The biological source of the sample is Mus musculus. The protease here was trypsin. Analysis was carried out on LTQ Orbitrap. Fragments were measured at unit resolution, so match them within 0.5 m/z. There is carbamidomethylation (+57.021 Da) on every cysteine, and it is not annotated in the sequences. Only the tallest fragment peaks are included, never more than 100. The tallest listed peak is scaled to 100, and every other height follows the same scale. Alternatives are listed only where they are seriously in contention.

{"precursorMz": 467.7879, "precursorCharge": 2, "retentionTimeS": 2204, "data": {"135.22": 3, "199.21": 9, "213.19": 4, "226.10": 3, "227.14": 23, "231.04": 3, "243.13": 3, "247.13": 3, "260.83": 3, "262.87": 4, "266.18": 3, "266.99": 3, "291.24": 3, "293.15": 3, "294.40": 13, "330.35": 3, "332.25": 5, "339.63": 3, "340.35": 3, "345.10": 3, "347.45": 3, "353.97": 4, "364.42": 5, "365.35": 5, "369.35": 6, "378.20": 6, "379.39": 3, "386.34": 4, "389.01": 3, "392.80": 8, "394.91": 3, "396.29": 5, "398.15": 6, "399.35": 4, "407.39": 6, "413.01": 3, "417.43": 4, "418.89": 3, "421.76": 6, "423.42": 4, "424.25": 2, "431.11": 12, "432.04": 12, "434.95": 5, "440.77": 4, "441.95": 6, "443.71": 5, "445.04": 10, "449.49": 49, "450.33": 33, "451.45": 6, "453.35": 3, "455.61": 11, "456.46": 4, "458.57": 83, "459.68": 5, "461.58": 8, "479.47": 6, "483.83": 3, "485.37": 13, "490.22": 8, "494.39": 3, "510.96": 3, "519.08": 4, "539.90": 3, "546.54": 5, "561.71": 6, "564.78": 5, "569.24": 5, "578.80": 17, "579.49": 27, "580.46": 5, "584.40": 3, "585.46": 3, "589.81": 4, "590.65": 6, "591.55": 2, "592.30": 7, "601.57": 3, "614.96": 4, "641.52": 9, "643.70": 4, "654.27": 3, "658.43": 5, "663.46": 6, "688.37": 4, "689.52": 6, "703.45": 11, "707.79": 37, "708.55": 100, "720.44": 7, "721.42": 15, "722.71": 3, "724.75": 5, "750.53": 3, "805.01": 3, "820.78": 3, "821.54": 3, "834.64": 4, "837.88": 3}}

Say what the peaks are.
y2 +LR[+6.0201] = 294.40 | y5 +EGV = 579.49 | y6 +E = 708.55 | b2 +LL = 227.14 | b4 +EE = 485.37 | b6 +GV = 641.52 | a2 = 199.21 | parent-H2O^2+ = 458.57 | y5 iso1 = 580.46

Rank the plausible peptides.
LLEEGVLR[+6.0201]
Conf.: 0.98

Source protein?
Pyridoxal-dependent decarboxylase domain-containing protein 1 (Pdxdc1, Q99K01), residues 632 to 639.